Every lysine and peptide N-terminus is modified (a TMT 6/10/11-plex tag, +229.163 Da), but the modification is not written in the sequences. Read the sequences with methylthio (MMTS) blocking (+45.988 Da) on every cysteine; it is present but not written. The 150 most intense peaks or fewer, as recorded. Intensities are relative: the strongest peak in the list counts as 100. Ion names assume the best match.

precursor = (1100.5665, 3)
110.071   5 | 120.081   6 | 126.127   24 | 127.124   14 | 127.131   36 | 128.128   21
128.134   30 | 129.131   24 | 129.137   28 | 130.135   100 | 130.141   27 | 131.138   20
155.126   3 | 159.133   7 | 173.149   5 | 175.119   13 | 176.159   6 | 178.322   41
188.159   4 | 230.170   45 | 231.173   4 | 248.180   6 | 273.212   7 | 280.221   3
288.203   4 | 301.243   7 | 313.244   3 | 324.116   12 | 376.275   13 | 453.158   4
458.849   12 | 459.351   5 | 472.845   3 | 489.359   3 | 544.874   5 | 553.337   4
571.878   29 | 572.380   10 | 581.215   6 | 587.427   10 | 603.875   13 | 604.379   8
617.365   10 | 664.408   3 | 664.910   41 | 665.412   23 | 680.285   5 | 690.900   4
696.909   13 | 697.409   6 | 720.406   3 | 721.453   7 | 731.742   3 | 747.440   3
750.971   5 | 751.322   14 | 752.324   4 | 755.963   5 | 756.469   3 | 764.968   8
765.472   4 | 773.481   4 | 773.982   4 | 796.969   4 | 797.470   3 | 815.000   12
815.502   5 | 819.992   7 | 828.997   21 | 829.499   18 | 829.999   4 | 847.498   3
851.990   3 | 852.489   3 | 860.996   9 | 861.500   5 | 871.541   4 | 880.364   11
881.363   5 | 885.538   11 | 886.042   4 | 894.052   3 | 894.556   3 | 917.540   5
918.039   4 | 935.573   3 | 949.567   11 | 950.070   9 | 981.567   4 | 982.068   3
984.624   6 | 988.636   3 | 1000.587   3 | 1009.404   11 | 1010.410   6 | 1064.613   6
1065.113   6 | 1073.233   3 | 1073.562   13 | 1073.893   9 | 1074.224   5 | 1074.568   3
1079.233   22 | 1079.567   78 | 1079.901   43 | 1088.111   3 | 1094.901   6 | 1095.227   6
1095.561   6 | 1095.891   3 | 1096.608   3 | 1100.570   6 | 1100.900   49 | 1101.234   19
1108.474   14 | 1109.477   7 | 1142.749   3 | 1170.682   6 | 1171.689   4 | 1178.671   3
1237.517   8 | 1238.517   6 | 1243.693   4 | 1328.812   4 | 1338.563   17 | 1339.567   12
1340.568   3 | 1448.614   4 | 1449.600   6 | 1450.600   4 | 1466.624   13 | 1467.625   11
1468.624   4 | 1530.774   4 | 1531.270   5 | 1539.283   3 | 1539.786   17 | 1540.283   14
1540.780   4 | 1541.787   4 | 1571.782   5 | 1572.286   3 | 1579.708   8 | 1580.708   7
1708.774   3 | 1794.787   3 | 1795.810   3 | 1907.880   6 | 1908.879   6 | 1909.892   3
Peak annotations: 126.127 (reporter ion), 127.124 (reporter ion), 127.131 (reporter ion), 128.128 (reporter ion), 128.134 (reporter ion), 129.131 (reporter ion), 129.137 (reporter ion), 130.135 (reporter ion), 130.141 (reporter ion), 131.138 (reporter ion), 175.119 (y1), 230.170 (cleaved tag), 231.173 (cleaved tag 13C), 324.116 (y2), 453.158 (y3), 472.845 (b2²⁺), 581.215 (y4), 587.427 (b1), 603.875 (b4²⁺), 604.379 (b4²⁺ 13C), 680.285 (y5), 696.909 (b6²⁺), 697.409 (b6²⁺ 13C), 751.322 (y6), 752.324 (y6 13C), 796.969 (b8²⁺), 797.470 (b8²⁺ 13C), 851.990 (b9-H2O²⁺), 852.489 (b9-H2O²⁺ 13C), 860.996 (b9²⁺), 861.500 (b9²⁺ 13C), 880.364 (y7), 881.363 (y7 13C), 917.540 (b10²⁺), 918.039 (b10²⁺ 13C), 981.567 (b11²⁺), 982.068 (b11²⁺ 13C), 1009.404 (y8), 1010.410 (y8 13C), 1079.233 (p-CH4SO³⁺), 1079.567 (p-CH4SO³⁺ 13C), 1079.901 (p-CH4SO³⁺ 13C2), 1094.901 (p-NH3³⁺), 1095.227 (p-NH3³⁺ 13C), 1095.561 (p-NH3³⁺ 13C2), 1095.891 (p-NH3³⁺ 13C3), 1096.608 (b13²⁺), 1100.570 (p³⁺), 1108.474 (y9), 1109.477 (y9 13C), 1142.749 (b4-CH4SO), 1237.517 (y10), 1238.517 (y10 13C), 1328.812 (b6-CH4SO), 1338.563 (y11), 1339.567 (y11 13C), 1340.568 (y11 13C2), 1448.614 (y12-H2O), 1449.600 (y12-NH3), 1450.600 (y12-NH3 13C), 1466.624 (y12), 1467.625 (y12 13C), 1468.624 (y12 13C2), 1579.708 (y13), 1580.708 (y13 13C), 1794.787 (y15), 1907.880 (y16), 1908.879 (y16 13C), 1909.892 (y16 13C2)
Hits:
- KKM[Oxidation]DADLSQLQTEVEEAVQECR, 0.99
Mods: oxidation on M3; Calculated mass: 3298.6816 Da; Error: -1.2 ppm; Backbone bonds with an ion: 19 of 21; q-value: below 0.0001; Taxon: Mus musculus; Order taken from the database: M3-D4, A5-D6

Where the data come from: Sample organism: Mus musculus. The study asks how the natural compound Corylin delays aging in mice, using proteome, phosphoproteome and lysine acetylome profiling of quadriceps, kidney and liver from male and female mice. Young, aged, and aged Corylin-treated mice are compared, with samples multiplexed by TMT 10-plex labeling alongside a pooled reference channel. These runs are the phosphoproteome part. Proteolysis: trypsin. Instrument | Orbitrap Fusion Lumos.